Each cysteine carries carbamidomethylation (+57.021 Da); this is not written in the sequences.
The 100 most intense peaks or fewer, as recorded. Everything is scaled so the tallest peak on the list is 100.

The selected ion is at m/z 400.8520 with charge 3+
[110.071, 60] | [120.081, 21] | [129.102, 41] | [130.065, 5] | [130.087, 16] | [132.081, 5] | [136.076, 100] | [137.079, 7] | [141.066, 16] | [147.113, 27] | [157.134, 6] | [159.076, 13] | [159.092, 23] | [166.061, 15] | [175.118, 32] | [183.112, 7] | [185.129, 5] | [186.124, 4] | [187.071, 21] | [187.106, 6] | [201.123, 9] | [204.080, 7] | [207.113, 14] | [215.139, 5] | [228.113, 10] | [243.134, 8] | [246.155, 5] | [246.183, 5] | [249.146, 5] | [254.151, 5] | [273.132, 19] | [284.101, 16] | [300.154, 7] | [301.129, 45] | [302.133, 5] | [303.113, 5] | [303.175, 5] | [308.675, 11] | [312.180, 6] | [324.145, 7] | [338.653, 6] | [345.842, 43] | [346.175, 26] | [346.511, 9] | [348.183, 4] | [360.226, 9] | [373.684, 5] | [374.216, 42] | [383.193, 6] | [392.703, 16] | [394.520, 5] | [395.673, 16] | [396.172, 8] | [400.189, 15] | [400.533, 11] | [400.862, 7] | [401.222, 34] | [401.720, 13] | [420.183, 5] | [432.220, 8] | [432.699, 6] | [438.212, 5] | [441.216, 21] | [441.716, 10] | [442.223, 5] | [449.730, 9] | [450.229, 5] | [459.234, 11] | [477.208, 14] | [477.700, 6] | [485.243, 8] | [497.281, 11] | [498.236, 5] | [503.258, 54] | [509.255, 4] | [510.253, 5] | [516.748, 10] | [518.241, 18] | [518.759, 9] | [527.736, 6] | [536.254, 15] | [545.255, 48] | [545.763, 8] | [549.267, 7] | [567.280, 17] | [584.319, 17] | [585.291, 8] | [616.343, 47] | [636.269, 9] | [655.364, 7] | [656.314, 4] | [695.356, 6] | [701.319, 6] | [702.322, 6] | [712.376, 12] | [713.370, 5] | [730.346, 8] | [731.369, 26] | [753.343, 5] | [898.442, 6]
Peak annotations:
175.118 → y(1) +R
312.180 → y(2) +H
441.216 → y(3) +E
498.236 → y(4) +G
656.314 → y(6) +AS
898.442 → y(8) +LE
449.730 → y(8)++
300.154 → y(8)+++
485.243 → y(9)++ +A
303.113 → b(3) +CAA
204.080 → a(2)
110.071 → imm(H)
442.223 → y(3) iso1
450.229 → y(8)++ iso1
Best match: CAALEASGEHR
Probability: 90%
Alternative assignments: none found
Molecular formula: C47H77N17O18S
Share of listed intensity explained: 13%
Cleavages seen: 7 of 10
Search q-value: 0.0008
From protein: Endosialin (Cd248, Q91V98)
Residues the ladder does not order: C1-A2, L4-E5, A6-S7
Another precursor seems to contribute: YHWQSHNVK [z=3] - y(1) 147.113, y(2) 246.183, b(2) 301.129, y(3) 360.226, y(4) 497.281, y(5) 584.319, y(6) 712.376

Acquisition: The sample material stems from Mus musculus. The sample: material: primary myoblasts; genotype: floxed control (Tnf flox); time: 2 days differentiation; extract: cytoplasmic protein fraction. Proteolysis was carried out with trypsin. Peptides were fragmented with HCD and the spectra were recorded on Orbitrap Exploris 480.